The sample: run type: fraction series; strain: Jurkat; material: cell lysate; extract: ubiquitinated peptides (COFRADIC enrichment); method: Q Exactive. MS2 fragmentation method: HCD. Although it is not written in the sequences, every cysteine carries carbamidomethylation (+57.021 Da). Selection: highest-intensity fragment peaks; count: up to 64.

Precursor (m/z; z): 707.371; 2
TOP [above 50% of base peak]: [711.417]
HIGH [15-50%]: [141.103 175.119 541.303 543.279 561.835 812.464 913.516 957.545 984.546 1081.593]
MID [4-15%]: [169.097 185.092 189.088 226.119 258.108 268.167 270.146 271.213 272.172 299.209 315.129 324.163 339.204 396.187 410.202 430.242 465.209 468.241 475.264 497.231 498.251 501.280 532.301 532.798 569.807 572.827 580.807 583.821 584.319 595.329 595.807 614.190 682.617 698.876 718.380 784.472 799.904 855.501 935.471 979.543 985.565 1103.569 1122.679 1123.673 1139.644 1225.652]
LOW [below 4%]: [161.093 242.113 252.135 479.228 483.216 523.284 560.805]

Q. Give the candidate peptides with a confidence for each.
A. STSGPATTPLASAPR 0.99

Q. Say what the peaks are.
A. 175.119: y1, 272.172: y2, 430.242: y4, 501.280: y5, 711.417: y7, 812.464: y8, 913.516: y9, 984.546: y10, 1081.593: y11, 541.303: y11(2+), 569.807: y12(2+), 1225.652: y13, 189.088: b2, 532.301: y11-H2O(2+), 532.798: y11-NH3(2+), 560.805: y12-H2O(2+), 258.108: b3-H2O, 315.129: b4-H2O, 483.216: b6-H2O, 161.093: a2, 141.103: PA-CO internal, 169.097: PA internal, 226.119: GPA internal, 242.113: SGP internal, 252.135: PAT-H2O internal, 270.146: PAT internal

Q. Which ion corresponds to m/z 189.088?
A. The ion observed at m/z 189.088 is b2. It represents the first 2 residues (ST), charge 1+.